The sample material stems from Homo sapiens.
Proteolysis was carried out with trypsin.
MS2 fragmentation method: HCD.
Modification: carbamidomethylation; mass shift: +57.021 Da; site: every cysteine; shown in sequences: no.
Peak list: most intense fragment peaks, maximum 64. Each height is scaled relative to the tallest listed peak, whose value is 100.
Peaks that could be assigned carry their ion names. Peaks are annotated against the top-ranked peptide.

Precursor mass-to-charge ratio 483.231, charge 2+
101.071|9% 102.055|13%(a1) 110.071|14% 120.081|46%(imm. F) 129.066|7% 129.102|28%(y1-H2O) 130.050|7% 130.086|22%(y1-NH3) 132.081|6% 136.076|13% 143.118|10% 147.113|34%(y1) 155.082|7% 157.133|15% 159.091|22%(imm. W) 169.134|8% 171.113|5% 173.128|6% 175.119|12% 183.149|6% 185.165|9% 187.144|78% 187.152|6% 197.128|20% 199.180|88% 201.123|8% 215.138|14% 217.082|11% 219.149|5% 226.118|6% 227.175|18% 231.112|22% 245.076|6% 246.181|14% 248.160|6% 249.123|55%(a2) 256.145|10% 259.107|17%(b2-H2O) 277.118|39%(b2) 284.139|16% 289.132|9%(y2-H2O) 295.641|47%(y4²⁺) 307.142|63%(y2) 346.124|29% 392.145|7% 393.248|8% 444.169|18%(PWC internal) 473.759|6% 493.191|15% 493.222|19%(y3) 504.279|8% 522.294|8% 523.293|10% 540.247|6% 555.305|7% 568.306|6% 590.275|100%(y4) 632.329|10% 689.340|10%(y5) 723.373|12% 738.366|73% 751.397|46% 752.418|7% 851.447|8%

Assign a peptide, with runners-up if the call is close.
EFVPWCK
Posterior probability: 0.99

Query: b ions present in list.
b2.

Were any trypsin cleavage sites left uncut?
No missed sites.

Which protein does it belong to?
Coenzyme Q-binding protein COQ10 homolog A, mitochondrial (COQ10A, Q96MF6), residues 112 to 118.